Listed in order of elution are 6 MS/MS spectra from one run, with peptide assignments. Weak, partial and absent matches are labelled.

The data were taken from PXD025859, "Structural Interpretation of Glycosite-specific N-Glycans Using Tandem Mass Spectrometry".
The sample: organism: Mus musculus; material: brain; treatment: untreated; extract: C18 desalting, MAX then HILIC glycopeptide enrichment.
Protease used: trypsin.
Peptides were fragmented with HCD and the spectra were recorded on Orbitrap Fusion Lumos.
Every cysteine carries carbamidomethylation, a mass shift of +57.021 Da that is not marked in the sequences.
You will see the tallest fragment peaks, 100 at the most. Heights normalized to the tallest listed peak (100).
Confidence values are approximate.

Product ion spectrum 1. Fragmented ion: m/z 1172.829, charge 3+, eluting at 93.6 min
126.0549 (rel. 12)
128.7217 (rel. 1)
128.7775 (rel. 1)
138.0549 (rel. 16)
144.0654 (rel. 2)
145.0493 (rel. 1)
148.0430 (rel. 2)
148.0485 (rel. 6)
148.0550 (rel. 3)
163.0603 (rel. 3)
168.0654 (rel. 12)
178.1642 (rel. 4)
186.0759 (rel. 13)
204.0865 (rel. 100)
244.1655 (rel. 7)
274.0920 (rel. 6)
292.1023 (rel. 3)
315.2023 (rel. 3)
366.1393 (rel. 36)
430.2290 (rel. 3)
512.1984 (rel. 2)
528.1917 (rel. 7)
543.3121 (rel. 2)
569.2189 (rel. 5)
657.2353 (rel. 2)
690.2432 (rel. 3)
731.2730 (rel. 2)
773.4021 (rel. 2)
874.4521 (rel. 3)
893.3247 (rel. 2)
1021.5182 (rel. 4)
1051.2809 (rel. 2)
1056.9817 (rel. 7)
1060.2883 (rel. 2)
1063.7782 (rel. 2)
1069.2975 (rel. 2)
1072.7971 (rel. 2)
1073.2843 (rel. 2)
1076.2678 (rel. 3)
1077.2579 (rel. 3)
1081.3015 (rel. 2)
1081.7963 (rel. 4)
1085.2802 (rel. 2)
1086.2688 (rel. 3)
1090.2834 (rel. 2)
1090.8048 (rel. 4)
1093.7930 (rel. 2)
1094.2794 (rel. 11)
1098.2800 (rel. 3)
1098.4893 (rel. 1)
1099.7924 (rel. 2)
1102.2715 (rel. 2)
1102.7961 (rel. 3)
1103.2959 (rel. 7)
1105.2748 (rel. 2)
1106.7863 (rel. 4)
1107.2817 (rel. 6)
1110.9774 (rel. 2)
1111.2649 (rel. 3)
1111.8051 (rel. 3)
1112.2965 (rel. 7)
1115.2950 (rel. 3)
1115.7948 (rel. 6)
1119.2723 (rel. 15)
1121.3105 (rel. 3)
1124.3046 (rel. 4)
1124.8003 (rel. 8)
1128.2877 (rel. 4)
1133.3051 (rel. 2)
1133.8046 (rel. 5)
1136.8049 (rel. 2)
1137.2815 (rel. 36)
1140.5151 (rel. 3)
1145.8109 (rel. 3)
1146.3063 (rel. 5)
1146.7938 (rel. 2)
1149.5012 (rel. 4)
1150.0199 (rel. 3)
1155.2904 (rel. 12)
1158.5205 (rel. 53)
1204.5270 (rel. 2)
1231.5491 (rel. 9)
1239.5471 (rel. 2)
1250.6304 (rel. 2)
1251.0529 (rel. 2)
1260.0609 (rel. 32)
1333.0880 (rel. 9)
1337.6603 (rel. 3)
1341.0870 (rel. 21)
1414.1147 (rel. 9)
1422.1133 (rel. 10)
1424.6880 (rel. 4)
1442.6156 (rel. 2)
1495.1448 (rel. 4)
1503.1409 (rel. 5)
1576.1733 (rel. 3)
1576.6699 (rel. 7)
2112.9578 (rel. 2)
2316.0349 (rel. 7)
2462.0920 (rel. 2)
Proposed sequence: GTNESEASSTQFTTEIDAPK carrying about 1404 Da of N-glycan of unsettled composition [fairly high, 90%]
Matched peaks:
- 204.0865: HexNAc
- 1158.5205: Y1 2+
- 366.1393: HexHexNAc
- 1260.0609: Y2 2+
- 1341.0870: Y3 2+
- 138.0549: HexNAc fragment
- 186.0759: HexNAc-H2O
- 168.0654: HexNAc-2H2O
- 1422.1133: Y4 2+
- 1333.0880: Y2+Fuc 2+
- 1231.5491: Y1+Fuc 2+
- 1056.9817: Y0 2+
- 2316.0349: Y1
- 244.1655: y2
- 528.1917: Hex2HexNAc
- 1503.1409: Y5 2+
- 1424.6880: y13
- 1021.5182: y9
- 1337.6603: y12
- 874.4521: y8
- 315.2023: y3
- 430.2290: y4
- 1250.6304: y11
- 2462.0920: Y1+Fuc
- 2112.9578: Y0
- 144.0654: HexNAc fragment
- 512.1984: HexHexNAcFuc
- 543.3121: y5
- 773.4021: y7

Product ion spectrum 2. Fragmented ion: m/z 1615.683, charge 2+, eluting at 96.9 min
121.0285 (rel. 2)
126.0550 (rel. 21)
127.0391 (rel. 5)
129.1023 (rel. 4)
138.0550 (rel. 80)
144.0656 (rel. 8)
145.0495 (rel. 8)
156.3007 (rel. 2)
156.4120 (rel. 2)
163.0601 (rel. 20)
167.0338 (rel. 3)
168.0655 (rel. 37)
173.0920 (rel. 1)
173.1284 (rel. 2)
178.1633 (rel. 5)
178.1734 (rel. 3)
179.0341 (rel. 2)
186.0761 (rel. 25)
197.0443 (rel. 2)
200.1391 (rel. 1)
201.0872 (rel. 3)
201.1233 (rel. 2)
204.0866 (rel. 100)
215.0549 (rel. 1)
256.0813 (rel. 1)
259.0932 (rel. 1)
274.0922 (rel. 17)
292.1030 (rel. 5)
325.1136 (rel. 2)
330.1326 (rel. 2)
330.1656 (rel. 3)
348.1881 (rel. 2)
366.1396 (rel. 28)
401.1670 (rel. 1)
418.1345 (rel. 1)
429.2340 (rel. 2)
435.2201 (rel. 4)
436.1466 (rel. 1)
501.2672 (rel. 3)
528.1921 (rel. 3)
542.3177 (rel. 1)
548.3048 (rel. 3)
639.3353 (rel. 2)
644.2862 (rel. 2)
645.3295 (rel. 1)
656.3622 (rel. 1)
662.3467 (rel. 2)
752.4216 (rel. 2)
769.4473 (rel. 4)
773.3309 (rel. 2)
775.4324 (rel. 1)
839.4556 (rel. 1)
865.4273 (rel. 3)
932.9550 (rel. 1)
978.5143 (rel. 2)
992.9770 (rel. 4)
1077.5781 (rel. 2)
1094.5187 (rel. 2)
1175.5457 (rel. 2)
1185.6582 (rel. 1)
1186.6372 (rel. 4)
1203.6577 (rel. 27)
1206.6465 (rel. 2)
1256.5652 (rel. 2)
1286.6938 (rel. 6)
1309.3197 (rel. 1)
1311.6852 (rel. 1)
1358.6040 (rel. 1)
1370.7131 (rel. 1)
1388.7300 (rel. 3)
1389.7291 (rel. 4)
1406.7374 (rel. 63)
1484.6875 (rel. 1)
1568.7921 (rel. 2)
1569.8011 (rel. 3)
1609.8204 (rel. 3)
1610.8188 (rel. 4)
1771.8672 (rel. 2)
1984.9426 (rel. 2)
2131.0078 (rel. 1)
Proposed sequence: SLEVLNLSSNK with an N-glycan of about 2027 Da, composition not settled [fairly high, 90%]
Matched peaks:
- 204.0866: HexNAc
- 138.0550: HexNAc fragment
- 1406.7374: Y1
- 168.0655: HexNAc-2H2O
- 366.1396: HexHexNAc
- 1203.6577: Y0
- 186.0761: HexNAc-H2O
- 144.0656: HexNAc fragment
- 129.1023: y1-H2O
- 1610.8188: Y2 13C
- 769.4473: b7
- 435.2201: y4
- 1609.8204: Y2
- 548.3048: y5
- 330.1656: b3
- 528.1921: Hex2HexNAc
- 429.2340: b4
- 752.4216: b7-NH3
- 173.1284: a2
- 639.3353: b6-NH3
- 201.1233: b2
- 662.3467: y6
- 348.1881: y3
- 1771.8672: Y3
- 656.3622: b6
- 775.4324: y7
- 542.3177: b5
- 839.4556: b8-NH3

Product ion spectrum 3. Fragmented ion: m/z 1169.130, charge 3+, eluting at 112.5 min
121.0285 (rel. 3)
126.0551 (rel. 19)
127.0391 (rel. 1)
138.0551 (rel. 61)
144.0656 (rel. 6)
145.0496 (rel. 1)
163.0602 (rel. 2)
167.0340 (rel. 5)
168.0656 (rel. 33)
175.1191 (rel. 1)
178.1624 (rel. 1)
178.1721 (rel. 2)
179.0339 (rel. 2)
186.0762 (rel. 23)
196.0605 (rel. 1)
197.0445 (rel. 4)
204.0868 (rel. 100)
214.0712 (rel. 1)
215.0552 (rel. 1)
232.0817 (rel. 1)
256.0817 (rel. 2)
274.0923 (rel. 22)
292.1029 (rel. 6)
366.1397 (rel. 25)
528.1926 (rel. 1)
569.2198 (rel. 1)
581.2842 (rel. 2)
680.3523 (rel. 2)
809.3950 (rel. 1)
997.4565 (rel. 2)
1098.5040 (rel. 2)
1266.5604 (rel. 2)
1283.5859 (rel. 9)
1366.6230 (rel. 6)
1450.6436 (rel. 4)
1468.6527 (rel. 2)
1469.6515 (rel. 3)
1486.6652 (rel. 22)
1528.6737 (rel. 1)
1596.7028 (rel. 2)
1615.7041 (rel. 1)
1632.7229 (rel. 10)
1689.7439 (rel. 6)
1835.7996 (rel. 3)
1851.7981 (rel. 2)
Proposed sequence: N[Glycan:HexNAc4Hex6Fuc1NeuAc1]ATGMEVGWYR [fairly high, 90%]
Matched peaks:
- 204.0868: HexNAc
- 138.0551: HexNAc fragment
- 168.0656: HexNAc-2H2O
- 366.1397: HexHexNAc
- 186.0762: HexNAc-H2O
- 1486.6652: Y1
- 274.0923: NeuAc-H2O
- 1632.7229: Y1+Fuc
- 1283.5859: Y0
- 1689.7439: Y2
- 292.1029: NeuAc
- 144.0656: HexNAc fragment
- 1835.7996: Y2+Fuc
- 1098.5040: y9
- 997.4565: y8
- 680.3523: y5
- 581.2842: y4
- 1851.7981: Y3
- 528.1926: Hex2HexNAc
- 175.1191: y1
- 809.3950: y6

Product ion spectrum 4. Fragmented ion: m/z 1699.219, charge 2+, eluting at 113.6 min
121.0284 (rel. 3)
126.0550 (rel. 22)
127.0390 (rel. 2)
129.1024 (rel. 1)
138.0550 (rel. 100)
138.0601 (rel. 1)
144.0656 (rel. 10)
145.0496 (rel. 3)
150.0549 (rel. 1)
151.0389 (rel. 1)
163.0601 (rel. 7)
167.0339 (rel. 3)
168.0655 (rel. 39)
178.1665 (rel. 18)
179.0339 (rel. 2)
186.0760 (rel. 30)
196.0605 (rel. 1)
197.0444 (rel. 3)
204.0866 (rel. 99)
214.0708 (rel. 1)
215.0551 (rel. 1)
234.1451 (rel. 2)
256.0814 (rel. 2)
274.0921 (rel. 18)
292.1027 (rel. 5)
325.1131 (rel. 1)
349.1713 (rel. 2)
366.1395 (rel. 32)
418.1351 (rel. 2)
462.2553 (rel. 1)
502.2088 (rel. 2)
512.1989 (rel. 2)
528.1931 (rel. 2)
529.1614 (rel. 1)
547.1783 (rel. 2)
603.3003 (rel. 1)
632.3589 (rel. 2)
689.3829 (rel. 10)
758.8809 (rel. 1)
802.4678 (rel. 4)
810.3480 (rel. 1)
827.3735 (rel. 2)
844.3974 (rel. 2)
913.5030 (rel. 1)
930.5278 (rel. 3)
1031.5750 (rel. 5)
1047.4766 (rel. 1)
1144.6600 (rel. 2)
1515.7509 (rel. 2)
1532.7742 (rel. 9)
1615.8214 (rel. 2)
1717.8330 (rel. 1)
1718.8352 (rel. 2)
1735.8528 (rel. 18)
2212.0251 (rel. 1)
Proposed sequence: NCNLTQIGGLIDSK with an N-glycan of about 1865 Da, composition not settled [fairly high, 90%]
Matched peaks:
- 138.0550: HexNAc fragment
- 204.0866: HexNAc
- 168.0655: HexNAc-2H2O
- 366.1395: HexHexNAc
- 186.0760: HexNAc-H2O
- 1735.8528: Y1
- 144.0656: HexNAc fragment
- 689.3829: y7
- 1532.7742: Y0
- 1031.5750: y10
- 802.4678: y8
- 930.5278: y9
- 528.1931: Hex2HexNAc
- 349.1713: y3
- 502.2088: b4
- 234.1451: y2
- 827.3735: b7-NH3
- 1144.6600: y11
- 844.3974: b7
- 632.3589: y6
- 913.5030: y9-NH3
- 129.1024: y1-H2O
- 462.2553: y4

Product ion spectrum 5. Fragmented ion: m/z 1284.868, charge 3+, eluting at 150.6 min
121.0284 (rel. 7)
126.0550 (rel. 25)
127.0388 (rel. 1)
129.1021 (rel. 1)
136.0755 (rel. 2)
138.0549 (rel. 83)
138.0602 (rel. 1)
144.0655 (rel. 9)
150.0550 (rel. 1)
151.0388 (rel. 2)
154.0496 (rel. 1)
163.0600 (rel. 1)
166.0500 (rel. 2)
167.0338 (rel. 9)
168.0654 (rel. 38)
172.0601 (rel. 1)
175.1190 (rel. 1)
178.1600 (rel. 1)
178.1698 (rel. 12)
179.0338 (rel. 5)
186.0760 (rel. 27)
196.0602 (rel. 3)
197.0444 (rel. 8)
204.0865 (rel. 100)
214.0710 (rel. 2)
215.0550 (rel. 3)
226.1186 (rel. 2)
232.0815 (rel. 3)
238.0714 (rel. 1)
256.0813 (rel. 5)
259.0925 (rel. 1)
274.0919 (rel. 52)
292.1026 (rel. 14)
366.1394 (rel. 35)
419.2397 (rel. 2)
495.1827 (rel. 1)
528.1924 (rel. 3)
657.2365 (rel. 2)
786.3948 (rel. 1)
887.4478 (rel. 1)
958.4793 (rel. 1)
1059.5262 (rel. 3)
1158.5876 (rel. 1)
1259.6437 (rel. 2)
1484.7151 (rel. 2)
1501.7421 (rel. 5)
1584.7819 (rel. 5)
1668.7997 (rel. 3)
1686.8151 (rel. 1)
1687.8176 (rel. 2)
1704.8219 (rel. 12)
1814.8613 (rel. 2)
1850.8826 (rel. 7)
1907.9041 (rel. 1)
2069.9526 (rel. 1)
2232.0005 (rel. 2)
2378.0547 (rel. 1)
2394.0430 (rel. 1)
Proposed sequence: N[Glycan:HexNAc4Hex5Fuc1NeuAc2]QTVTATFGYPFR [fairly high, 90%]
Protein: Synaptophysin-like protein 1 (Sypl1, O09117) | Location: 72-84
Matched peaks:
- 204.0865: HexNAc
- 138.0549: HexNAc fragment
- 274.0919: NeuAc-H2O
- 168.0654: HexNAc-2H2O
- 366.1394: HexHexNAc
- 186.0760: HexNAc-H2O
- 292.1026: NeuAc
- 1704.8219: Y1
- 144.0655: HexNAc fragment
- 1850.8826: Y1+Fuc
- 1501.7421: Y0
- 1059.5262: y9
- 528.1924: Hex2HexNAc
- 657.2365: HexHexNAcNeuAc
- 1259.6437: y11
- 419.2397: y3
- 2232.0005: Y4
- 136.0755: Imm-Y
- 958.4793: y8
- 175.1190: y1
- 887.4478: y7
- 786.3948: y6
- 1907.9041: Y2
- 2069.9526: Y3
- 1158.5876: y10
- 2394.0430: Y5

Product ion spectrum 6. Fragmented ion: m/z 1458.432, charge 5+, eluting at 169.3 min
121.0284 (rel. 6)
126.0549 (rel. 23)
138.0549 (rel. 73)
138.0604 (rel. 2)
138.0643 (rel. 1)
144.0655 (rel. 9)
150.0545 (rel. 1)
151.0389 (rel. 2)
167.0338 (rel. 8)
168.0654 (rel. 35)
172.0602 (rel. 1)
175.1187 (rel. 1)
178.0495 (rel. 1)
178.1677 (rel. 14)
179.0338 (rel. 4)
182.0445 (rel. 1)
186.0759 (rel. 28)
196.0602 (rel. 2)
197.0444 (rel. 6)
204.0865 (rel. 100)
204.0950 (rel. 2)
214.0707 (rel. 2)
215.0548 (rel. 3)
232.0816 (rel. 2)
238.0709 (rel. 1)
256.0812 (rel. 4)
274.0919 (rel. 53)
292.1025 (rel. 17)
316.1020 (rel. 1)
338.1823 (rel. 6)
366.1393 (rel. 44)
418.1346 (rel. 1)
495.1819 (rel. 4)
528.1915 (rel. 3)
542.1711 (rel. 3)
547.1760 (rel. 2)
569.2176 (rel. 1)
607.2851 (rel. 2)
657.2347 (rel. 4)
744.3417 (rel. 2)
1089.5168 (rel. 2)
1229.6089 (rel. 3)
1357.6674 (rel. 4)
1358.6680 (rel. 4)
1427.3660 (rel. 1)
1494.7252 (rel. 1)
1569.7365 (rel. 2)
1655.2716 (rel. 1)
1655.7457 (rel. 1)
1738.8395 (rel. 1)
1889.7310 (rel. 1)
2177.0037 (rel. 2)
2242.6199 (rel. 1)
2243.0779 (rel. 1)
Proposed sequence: no peptide assigned